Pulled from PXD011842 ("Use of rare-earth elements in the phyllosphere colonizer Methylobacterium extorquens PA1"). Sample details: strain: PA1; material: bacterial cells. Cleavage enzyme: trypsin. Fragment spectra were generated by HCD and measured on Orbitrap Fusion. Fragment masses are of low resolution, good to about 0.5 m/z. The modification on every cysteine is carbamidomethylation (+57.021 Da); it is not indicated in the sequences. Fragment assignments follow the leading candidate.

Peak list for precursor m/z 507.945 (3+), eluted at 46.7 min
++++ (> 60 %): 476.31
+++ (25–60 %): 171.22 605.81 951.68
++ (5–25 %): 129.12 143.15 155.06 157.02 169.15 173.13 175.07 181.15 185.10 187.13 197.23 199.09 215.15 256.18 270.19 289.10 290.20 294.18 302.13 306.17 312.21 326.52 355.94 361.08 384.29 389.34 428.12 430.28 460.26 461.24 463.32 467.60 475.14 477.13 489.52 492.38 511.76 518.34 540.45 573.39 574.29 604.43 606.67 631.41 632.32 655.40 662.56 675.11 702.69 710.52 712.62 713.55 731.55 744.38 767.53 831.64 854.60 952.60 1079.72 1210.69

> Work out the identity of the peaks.
175.07 [y1]; 361.08 [y3]; 460.26 [y4]; 573.39 [y5]; 710.52 [y6]; 355.94 [y6 2+]; 767.53 [y7]; 384.29 [y7 2+]; 854.60 [y8]; 951.68 [y9]; 476.31 [y9 2+]; 511.76 [y10 2+]; 1079.72 [y11]; 540.45 [y11 2+]; 1210.69 [y12]; 605.81 [y12 2+]; 662.56 [y13 2+]; 199.09 [b2]; 312.21 [b3]; 475.14 [b10 2+]; 256.18 [y2-H2O]; 294.18 [b3-H2O]; 181.15 [b2-H2O or y3 2+]; 952.60 [y9 M+1]

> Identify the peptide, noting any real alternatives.
1) PTLMGAPSGHLVSVR [almost certain, 99%]